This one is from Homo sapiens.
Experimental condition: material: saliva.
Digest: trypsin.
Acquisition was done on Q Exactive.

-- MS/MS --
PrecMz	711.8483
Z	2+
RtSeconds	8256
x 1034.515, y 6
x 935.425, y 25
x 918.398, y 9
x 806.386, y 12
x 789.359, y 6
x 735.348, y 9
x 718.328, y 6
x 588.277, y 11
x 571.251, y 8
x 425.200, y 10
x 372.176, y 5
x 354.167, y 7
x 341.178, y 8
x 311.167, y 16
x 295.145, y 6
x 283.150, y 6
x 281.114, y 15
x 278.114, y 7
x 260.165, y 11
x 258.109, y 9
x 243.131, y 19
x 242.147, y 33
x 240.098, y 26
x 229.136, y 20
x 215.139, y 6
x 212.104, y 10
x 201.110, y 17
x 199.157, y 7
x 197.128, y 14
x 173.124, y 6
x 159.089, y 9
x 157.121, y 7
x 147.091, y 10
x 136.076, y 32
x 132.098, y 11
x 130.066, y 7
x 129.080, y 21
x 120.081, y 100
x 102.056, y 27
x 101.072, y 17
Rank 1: NPVNYFAEVEQI
Probability: 50%
Lower-ranked matches: NPVNYFAEVEQL, probability 50%
The I/L forms fit the peaks equally well.
Precursor neutral mass: 1421.682 Da
Assignments for the first candidate: y2 +QI (260.17), b2 +NP (212.10), b3 +V (311.17), b5 +NY (588.28), b6 +F (735.35), b7 +A (806.39), b8 +E (935.43), b9 +V (1034.52), y2-NH3 (243.13), y3-NH3 (372.18), b5-NH3 (571.25), b6-NH3 (718.33), b7-NH3 (789.36), b8-NH3 (918.40), PV internal (197.13), EQ-H2O internal (240.10), EQ internal (258.11), NY internal (278.11), immonium Q (101.07), immonium E (102.06), immonium F (120.08), immonium Y (136.08)